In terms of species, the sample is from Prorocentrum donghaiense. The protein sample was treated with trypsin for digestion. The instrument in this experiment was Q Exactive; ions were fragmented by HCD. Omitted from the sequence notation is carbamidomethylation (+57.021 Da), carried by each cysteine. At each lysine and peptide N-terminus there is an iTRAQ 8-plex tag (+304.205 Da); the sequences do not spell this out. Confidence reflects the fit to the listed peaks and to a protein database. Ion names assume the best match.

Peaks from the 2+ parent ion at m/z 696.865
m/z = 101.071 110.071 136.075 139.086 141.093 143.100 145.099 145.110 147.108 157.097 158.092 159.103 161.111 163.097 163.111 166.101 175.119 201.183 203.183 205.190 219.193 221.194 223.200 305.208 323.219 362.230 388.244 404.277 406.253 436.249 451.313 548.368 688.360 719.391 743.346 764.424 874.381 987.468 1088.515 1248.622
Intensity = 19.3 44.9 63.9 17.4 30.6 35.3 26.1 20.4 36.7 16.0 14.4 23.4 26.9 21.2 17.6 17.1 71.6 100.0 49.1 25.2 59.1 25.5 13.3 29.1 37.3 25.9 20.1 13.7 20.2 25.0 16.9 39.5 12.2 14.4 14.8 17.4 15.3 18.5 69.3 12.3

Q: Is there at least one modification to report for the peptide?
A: No modification to report.

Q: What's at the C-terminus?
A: Arginine, i.e. R.

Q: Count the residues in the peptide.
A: The peptide is 8 residues long.

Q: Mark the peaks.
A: y1 = 175.119 | y5 = 743.346 | y6 = 874.381 | y7 = 987.468 | b1 = 406.253 | b4 = 764.424 | y1-NH3 = 158.092 | precursor-NH3^2 = 688.360 | immonium Q = 101.071 | immonium Y = 136.075

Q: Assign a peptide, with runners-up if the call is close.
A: TIMNYQYR, 99%